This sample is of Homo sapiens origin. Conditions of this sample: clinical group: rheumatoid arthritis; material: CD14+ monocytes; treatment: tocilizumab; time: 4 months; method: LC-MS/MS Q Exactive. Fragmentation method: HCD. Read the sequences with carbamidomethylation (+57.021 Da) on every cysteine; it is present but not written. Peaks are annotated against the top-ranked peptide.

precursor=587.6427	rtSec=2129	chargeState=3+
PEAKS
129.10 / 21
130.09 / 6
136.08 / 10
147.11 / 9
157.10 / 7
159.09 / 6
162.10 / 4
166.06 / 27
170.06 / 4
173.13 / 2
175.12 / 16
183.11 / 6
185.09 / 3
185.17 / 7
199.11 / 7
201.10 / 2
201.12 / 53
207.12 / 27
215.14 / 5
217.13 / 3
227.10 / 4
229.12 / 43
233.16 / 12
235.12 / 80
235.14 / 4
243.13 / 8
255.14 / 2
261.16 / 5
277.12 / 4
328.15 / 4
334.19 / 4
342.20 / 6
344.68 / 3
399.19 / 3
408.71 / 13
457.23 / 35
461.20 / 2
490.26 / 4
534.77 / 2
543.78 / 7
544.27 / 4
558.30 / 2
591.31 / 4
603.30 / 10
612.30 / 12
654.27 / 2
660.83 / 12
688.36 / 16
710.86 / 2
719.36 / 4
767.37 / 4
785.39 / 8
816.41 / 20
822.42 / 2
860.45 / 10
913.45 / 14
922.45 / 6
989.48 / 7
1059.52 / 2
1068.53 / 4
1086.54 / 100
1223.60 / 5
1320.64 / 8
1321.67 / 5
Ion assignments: 175.12 (y1), 199.11 (internal-PT), 201.12 (a2), 207.12 (internal-PH-CO), 215.14 (internal-EL-CO), 227.10 (internal-PE), 229.12 (b2), 235.12 (internal-PH), 243.13 (internal-EL), 328.15 (internal-PET), 334.19 (internal-VPH), 342.20 (b3), 344.68 (y6++), 399.19 (internal-PETA), 490.26 (y4), 534.77 (y10-H2O++), 543.78 (y10++), 591.31 (y5), 603.30 (y11-H2O++), 612.30 (y11++), 660.83 (y12++), 688.36 (y6), 822.42 (y15-H2O++), 860.45 (y8), 989.48 (y9), 1068.53 (y10-H2O), 1086.54 (y10), 1223.60 (y11), 1320.64 (y12)
Candidate: VELVPHPETAPTTVDR
Conf.: 99%
Modifications: none; Precursor error: -2.4 ppm; Share of listed intensity explained: 64%; Protein match: Lambda-crystallin homolog (CRYL1, Q9Y2S2); Neutral mass: 1759.906 Da; Order taken from the database: V1-E2, T9-A10, T13-D15